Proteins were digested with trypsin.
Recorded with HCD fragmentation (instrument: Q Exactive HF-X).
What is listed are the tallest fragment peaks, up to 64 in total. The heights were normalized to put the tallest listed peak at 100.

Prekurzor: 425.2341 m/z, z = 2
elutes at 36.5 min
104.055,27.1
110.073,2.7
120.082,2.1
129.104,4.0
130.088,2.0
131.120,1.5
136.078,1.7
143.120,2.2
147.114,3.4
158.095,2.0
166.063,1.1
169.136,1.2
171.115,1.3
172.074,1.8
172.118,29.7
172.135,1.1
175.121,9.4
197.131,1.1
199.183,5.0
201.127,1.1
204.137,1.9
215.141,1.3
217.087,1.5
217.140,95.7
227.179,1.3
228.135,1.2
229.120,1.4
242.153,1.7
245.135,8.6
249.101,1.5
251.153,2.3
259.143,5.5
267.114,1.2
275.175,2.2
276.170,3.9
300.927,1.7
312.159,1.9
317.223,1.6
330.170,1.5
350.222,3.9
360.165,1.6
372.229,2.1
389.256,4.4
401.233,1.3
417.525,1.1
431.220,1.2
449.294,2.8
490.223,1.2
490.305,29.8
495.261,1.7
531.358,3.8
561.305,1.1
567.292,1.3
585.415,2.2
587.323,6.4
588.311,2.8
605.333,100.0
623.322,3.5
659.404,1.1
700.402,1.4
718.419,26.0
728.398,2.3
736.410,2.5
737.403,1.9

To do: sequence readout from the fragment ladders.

The 2+ precursor at m/z 425.2341 corresponds to a neutral mass of 848.454 Da.

y-ion series, C-terminus onward, starting at 19.018 (water plus a proton):
y1 175.121: +156.103 = R
y2 276.170: +101.049 = T
y3 389.256: +113.086 = L/I
y4 490.305: +101.049 = T
y5 605.333: +115.028 = D
y6 718.419: +113.086 = L/I
MH+ minus the last y ion: 131.04 = M

b ladder as read from the N-terminus, with a proton (1.007) as the base:
b2 245.135: +244.128 = a gap that fits F + P, or L/I + M (order open)
b3 360.165: +115.030 = D

Matched to MIDTLTR, 848.443 Da calc. These steps cannot tell L from I.

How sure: 0.99
Peak assignments: 175.121 y1; 276.170 y2; 389.256 y3; 490.305 y4; 605.333 y5; 718.419 y6; 245.135 b2; 360.165 b3; 158.095 y1-NH3; 259.143 y2-NH3; 372.229 y3-NH3; 587.323 y5-H2O; 588.311 y5-NH3; 700.402 y6-H2O; 217.140 a2; 197.131 int(TL-H2O); 201.127 int(ID-CO); 215.141 int(TL); 229.120 int(ID); 312.159 int(IDT-H2O); 330.170 int(IDT); 431.220 int(DTLT); 104.055 Imm-M